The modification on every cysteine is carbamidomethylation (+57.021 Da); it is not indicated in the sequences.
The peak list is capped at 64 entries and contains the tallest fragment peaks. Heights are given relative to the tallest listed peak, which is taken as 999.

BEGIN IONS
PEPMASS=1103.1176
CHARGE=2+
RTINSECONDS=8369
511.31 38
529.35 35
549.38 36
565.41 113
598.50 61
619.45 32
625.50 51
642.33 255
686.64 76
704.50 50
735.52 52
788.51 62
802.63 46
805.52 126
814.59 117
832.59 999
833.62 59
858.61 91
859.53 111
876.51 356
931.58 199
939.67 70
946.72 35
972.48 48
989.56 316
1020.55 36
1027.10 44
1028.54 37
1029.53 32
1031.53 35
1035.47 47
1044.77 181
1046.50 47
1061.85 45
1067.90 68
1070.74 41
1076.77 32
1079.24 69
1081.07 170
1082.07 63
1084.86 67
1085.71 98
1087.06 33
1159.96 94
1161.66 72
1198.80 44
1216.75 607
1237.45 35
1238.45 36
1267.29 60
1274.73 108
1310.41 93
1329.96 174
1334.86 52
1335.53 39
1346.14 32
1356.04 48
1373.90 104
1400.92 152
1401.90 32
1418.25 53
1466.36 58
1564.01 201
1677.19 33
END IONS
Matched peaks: 565.41 (y5), 735.52 (y7), 832.59 (y8), 931.58 (y9), 1044.77 (y10), 1159.96 (y11), 1216.75 (y12), 1329.96 (y13), 1400.92 (y14), 1564.01 (y15), 1677.19 (y16), 939.67 (y18++), 529.35 (b5), 642.33 (b6), 805.52 (b7), 876.51 (b8), 989.56 (b9), 1046.50 (b10), 1161.66 (b11), 1274.73 (b12), 1373.90 (b13), 814.59 (y8-H2O), 1198.80 (y12-H2O), 511.31 (b5-H2O), 625.50 (b6-NH3), 788.51 (b7-NH3), 858.61 (b8-H2O), 859.53 (b8-NH3), 1028.54 (b10-H2O), 833.62 (y8 isotope), 1401.90 (y14 isotope)
Potential peptides:
1) (+26)-TSISNIYAIGDIVPGLPLAHK (prob. 0.85)
PTMs: an acetaldehyde adduct on the N-terminus
Matched intensity: 74%
Neutral mass: 2204.221 Da
Order not fixed by the main ion series: T1-I3, S4-N5, G15-L16, P17-K21

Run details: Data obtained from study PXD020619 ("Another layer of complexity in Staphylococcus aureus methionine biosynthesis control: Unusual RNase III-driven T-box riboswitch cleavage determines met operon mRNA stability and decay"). The sample comes from Staphylococcus aureus subsp. aureus str. Newman. Proteolytic enzyme: trypsin. Dissociation method: CID. Fragment tolerance: 0.5 m/z.